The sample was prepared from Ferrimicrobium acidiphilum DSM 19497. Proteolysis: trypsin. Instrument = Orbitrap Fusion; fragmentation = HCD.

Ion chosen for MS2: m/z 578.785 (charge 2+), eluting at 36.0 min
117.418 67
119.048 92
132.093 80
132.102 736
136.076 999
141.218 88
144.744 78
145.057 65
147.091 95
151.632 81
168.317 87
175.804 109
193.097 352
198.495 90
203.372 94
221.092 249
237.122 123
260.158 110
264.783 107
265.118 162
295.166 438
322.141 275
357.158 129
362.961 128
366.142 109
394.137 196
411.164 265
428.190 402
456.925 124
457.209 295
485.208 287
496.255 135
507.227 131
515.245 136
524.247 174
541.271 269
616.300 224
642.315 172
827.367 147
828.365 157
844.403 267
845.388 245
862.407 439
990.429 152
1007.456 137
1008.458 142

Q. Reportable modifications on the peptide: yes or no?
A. No, none.

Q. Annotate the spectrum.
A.
136.076,imm. Y
132.102,y1
862.407,b9
295.166,y2
428.190,b5
193.097,YG-CO internal
485.208,TYGY internal
322.141,TYG internal
541.271,b6
844.403,b9-H2O
411.164,b5-NH3
221.092,YG internal
845.388,b9-NH3
616.300,y5
524.247,b6-NH3
642.315,b7
265.118,TY internal
1008.458,b10-NH3
1007.456,b10-H2O
515.245,y4
357.158,b4
237.122,TY-CO internal

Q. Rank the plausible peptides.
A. AGNNAITYGYL (high)